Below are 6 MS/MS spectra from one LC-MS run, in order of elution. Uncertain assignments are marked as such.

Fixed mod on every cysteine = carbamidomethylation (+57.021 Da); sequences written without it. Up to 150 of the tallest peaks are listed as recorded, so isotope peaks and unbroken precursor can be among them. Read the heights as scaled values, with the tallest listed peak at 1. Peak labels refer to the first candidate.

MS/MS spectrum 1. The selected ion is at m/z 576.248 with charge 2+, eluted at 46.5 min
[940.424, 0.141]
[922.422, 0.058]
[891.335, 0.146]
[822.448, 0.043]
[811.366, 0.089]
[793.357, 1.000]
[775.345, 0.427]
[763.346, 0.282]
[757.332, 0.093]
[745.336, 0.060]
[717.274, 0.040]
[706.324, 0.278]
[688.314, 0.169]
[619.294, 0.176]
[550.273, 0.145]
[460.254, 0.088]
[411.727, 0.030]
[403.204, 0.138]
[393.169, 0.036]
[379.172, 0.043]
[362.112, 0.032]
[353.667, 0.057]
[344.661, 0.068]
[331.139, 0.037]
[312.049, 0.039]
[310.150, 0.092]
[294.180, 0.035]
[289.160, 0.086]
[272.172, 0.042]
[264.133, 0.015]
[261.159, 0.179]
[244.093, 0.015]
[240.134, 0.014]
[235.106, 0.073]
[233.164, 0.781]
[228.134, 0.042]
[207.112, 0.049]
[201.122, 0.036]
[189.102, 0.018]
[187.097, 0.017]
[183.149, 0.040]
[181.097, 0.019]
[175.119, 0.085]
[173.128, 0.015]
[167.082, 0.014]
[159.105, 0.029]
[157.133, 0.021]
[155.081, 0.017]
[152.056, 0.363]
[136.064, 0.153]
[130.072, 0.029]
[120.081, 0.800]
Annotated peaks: 175.12: y1, 289.16: y3, 403.20: y4, 550.27: y5, 717.27: y6, 891.34: y8, 261.16: b2, 619.29: y6-H3PO4, 310.15: y6-H3PO4²⁺, 706.32: y7-H3PO4, 353.67: y7-H3PO4²⁺, 793.36: y8-H3PO4, 940.42: y9-H3PO4, 233.16: a2, 207.11: internal FS-CO, 235.11: internal FS, 120.08: immonium F
Rank 1: LFSSS(+79.97)FNGGR (99%)
Modifications: phosphorylation on S5; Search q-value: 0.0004; From protein: E3 ubiquitin-protein ligase RNF10 (RNF10, Q8N5U6); Position in protein: 106-115; Organism: Homo sapiens; Observed mass: 1150.481 Da

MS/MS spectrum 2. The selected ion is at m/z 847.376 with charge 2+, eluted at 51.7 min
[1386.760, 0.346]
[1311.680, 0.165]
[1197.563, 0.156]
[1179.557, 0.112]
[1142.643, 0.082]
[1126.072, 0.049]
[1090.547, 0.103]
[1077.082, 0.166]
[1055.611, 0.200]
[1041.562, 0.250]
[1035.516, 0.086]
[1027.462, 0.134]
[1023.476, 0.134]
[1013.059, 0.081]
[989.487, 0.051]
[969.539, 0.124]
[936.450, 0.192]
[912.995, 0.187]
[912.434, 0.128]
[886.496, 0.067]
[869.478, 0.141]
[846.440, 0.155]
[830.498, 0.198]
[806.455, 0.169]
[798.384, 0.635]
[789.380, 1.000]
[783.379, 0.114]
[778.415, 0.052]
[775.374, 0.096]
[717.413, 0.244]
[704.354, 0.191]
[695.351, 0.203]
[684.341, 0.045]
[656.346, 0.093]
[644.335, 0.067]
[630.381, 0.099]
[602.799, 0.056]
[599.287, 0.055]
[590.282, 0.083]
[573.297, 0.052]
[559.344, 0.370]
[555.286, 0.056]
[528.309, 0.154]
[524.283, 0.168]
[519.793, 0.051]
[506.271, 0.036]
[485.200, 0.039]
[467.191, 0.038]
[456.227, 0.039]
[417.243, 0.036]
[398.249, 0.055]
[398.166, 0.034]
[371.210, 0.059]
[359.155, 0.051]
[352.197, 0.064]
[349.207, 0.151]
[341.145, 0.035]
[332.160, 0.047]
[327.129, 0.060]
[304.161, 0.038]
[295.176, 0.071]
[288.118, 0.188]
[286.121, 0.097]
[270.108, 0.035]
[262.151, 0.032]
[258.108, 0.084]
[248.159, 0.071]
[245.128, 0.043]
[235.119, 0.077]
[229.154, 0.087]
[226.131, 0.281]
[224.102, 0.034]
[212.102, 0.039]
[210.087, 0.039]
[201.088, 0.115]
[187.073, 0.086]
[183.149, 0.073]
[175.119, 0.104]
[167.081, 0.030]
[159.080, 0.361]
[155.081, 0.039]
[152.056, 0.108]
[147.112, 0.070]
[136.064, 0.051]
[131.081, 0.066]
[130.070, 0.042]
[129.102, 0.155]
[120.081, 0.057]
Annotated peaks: 175.12: y1, 304.16: y2, 417.24: y3, 286.12: b3, 456.23: b5, 684.34: b7, 1023.48: b10, 573.30: y5-H3PO4, 644.34: y6-H3PO4, 775.37: y7-H3PO4, 912.43: y8-H3PO4, 1027.46: y9-H3PO4, 1197.56: y11-H3PO4, 599.29: y11-H3PO4²⁺, 704.35: y13-H3PO4²⁺, 656.35: a7, 798.38: precursor-H3PO4²⁺
Rank 1: MGPLGLDHMAS(+79.97)SIER (50%); MGPLGLDHMASS(+79.97)IER (50%)
From protein: Heterogeneous nuclear ribonucleoprotein M (HNRNPM, P52272); Position in protein: 457-471; Organism: Homo sapiens; Observed mass: 1692.737 Da

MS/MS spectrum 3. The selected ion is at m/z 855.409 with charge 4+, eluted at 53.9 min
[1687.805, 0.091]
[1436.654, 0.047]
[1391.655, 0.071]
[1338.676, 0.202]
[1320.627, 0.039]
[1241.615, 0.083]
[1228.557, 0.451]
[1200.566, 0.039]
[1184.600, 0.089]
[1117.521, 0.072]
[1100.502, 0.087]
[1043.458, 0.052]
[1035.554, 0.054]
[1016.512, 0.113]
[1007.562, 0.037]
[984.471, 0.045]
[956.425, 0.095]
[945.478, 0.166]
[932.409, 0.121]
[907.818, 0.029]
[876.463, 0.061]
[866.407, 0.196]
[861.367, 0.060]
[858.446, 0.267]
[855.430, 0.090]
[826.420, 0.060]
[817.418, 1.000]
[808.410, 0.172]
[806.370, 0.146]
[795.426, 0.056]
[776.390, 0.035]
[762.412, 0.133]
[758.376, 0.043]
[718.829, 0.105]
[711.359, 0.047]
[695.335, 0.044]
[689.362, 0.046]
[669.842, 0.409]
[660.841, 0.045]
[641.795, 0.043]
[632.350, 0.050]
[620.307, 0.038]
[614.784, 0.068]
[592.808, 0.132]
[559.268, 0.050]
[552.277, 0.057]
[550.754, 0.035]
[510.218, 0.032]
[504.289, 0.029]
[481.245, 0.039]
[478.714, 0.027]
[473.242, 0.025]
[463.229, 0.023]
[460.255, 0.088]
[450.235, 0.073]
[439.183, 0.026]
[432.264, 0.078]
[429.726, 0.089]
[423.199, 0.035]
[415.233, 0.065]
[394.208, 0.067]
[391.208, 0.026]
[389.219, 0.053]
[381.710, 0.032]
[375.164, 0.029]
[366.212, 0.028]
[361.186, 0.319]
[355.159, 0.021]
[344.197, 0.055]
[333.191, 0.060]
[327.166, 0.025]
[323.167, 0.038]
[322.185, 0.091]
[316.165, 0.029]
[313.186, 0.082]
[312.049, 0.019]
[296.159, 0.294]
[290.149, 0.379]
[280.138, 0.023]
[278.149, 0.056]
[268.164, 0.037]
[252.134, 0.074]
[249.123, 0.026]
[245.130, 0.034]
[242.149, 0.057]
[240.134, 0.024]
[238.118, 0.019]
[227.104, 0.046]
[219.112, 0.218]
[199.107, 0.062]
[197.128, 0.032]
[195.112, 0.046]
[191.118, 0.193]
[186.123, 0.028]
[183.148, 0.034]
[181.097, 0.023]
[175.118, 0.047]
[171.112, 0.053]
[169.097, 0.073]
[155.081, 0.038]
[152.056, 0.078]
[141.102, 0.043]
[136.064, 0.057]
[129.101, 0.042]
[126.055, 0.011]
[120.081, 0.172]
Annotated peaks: 175.12: y1, 322.19: y2, 956.43: y7, 478.71: y7²⁺, 1043.46: y8, 641.80: y11²⁺, 1436.65: y13, 718.83: y13²⁺, 866.41: y16²⁺, 219.11: b2, 290.15: b3, 361.19: b4, 460.26: b5, 1320.63: b13, 1391.66: b14, 1687.81: b17, 391.21: y3-H3PO4, 504.29: y4-H3PO4, 632.35: y5-H3PO4, 858.45: y7-H3PO4, 429.73: y7-H3PO4²⁺, 945.48: y8-H3PO4, 473.24: y8-H3PO4²⁺, 1016.51: y9-H3PO4, 1184.60: y11-H3PO4, 592.81: y11-H3PO4²⁺, 1241.62: y12-H3PO4, 1338.68: y13-H3PO4, 669.84: y13-H3PO4²⁺, 817.42: y16-H3PO4²⁺, 481.25: b10-H2O²⁺, 191.12: a2, 333.19: a4, 141.10: internal AP-CO, 155.08: internal PG, 169.10: internal AP, 171.11: internal AV, 181.10: internal PT-H2O, 195.11: internal PP, 197.13: internal VP, 199.11: internal PT, 227.10: internal PE, 240.13: internal APA, 242.15: internal QL, 252.13: internal PGP, 268.16: internal AVP, 278.15: internal PPT-H2O, 296.16: internal PPT, 327.17: internal PAAS, 355.16: internal PEQ, 389.22: internal FAAV, 394.21: internal PAQP, 423.20: internal PTSH, 439.18: internal PPED, 450.24: internal PPTPG, 510.22: internal PPEDA, 120.08: immonium F
Rank 1: AFAAVPTSHPPEDAPAQPPTPGPAASPEQLS(+79.97)FR (99%)
Modifications: phosphorylation on S31; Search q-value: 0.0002; From protein: Protein scribble homolog (SCRIB, Q14160); Position in protein: 1323-1355; Organism: Homo sapiens; Observed mass: 3417.607 Da

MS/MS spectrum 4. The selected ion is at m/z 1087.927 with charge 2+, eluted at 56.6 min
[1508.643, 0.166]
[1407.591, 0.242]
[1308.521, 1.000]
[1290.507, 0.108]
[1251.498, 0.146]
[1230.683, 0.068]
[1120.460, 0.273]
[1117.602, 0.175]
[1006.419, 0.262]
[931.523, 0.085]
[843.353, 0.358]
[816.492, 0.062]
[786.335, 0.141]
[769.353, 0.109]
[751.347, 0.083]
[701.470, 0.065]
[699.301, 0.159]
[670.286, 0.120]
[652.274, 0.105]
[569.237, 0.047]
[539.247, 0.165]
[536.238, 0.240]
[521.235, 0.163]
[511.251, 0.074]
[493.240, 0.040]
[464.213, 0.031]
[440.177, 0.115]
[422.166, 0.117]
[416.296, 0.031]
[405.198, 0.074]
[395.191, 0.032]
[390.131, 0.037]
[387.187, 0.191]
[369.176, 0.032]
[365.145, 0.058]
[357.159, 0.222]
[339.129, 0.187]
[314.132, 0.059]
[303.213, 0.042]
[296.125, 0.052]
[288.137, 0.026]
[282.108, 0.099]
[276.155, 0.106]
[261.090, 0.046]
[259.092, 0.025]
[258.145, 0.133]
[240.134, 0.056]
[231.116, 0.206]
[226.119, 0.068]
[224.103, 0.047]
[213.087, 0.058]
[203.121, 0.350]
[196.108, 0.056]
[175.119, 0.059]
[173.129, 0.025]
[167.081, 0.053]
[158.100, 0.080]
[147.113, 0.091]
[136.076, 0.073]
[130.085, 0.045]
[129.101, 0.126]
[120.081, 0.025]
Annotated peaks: 147.11: y1, 276.16: y2, 405.20: y3, 536.24: y4, 699.30: y5, 786.34: y6, 843.35: y7, 1006.42: y8, 1120.46: y9, 1251.50: y10, 1308.52: y11, 1407.59: y12, 1508.64: y13, 231.12: b2, 288.14: b3, 129.10: y1-H2O, 130.09: y1-NH3, 258.15: y2-H2O, 387.19: y3-H2O, 1290.51: y11-H2O, 357.16: b4-H3PO4, 569.24: b6-H3PO4, 670.29: b7-H3PO4, 769.35: b8-H3PO4, 203.12: a2, 213.09: internal PD, 259.09: internal EE, 261.09: internal ME, 296.13: internal PDT-H2O, 314.13: internal PDT, 390.13: internal MEE, 422.17: internal NYGS, 136.08: immonium Y
Rank 1: MVGS(+79.97)PDTVGMNYGSYMEEK (99%)
Modifications: phosphorylation on S4; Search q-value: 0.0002; From protein: Transcriptional regulator ERG (ERG, P11308); Position in protein: 93-111; Organism: Homo sapiens; Observed mass: 2173.839 Da

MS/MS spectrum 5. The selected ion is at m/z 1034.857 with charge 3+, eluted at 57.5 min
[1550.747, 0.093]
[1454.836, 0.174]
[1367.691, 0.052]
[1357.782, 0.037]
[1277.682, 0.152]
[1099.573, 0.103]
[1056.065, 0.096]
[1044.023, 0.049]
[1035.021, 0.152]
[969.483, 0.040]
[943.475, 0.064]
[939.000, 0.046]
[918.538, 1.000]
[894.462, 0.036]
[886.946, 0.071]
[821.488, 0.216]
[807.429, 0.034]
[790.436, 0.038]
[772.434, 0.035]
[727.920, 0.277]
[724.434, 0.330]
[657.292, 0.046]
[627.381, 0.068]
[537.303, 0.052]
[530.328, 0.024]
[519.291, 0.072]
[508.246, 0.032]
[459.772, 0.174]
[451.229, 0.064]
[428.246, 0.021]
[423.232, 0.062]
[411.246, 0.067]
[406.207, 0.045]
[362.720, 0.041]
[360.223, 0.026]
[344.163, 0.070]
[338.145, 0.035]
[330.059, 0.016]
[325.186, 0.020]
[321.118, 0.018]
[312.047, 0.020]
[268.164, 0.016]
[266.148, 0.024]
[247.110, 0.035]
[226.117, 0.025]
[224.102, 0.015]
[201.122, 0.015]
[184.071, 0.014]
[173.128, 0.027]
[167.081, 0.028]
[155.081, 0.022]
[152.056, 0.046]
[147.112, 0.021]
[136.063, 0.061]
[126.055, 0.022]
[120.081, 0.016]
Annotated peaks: 147.11: y1, 360.22: y4, 530.33: y6, 627.38: y7, 724.43: y8, 362.72: y8²⁺, 821.49: y9, 411.25: y9²⁺, 918.54: y10, 459.77: y10²⁺, 1357.78: y15, 1454.84: y16, 727.92: y16²⁺, 939.00: y20²⁺, 1056.07: y22²⁺, 1099.57: y23²⁺, 1277.68: y27²⁺, 184.07: b2-H3PO4, 338.15: b4-H3PO4, 451.23: b5-H3PO4, 508.25: b6-H3PO4, 807.43: b9-H3PO4, 894.46: b10-H3PO4, 1550.75: b16-H3PO4, 1044.02: b22-H3PO4²⁺, 155.08: internal PG, 173.13: internal SL-CO, 201.12: internal SL, 266.15: internal PPA, 268.16: internal PGL, 325.19: internal PGLG, 519.29: internal PPPGLG, 537.30: internal PPAASI, 657.29: internal PHGPHM
Rank 1: NS(+79.97)PGLGSLVSPHGPHMPPAASIPPPPGLGGVK (99%)
Modifications: phosphorylation on S2; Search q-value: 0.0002; From protein: RING finger protein 214 (RNF214, Q8ND24); Position in protein: 510-541; Organism: Homo sapiens; Observed mass: 3101.549 Da

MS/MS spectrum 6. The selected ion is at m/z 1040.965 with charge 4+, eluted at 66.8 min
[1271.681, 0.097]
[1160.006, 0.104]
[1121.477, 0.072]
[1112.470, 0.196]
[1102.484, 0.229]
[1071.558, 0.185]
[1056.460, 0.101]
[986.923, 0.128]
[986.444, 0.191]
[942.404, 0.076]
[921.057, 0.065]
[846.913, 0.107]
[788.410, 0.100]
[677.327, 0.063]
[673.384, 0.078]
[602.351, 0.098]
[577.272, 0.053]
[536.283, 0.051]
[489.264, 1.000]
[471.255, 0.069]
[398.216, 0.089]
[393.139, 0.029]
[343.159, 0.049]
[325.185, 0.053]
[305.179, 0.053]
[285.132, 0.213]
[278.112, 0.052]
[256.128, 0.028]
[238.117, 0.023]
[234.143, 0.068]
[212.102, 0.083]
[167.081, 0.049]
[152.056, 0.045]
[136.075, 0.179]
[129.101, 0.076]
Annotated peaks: 234.14: y2, 305.18: y3, 489.26: y5, 602.35: y6, 673.38: y7, 788.41: y8, 1160.01: y21²⁺, 285.13: b2, 398.22: b3, 942.40: b7, 129.10: y1-H2O, 471.26: y5-H2O, 1071.56: y11-H3PO4, 536.28: y11-H3PO4²⁺, 1271.68: y13-H3PO4, 1121.48: b19-H3PO4²⁺, 212.10: internal NP, 238.12: internal PSA-H2O, 256.13: internal PSA, 325.19: internal PNL, 343.16: internal PSAS
Rank 1: FHINWEDNTEKLEDAES(+79.97)SNPNLQSLLS(+79.97)TDALPSASK (35%); FHINWEDNTEKLEDAESS(+79.97)NPNLQSLLS(+79.97)TDALPSASK (30%); FHINWEDNT(+79.97)EKLEDAESSNPNLQSLLS(+79.97)TDALPSASK (5%); FHINWEDNTEKLEDAES(+79.97)SNPNLQSLLST(+79.97)DALPSASK (5%)
Observed mass: 4159.831 Da

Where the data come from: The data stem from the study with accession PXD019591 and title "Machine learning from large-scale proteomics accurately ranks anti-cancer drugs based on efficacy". Sample source (organism): Homo sapiens. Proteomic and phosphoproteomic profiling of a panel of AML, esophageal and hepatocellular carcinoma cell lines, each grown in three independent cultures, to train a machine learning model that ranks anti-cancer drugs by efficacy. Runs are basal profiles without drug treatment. Conditions of this sample: material: cancer cell line. The proteins underwent trypsin digestion. Spectra from Q Exactive Plus.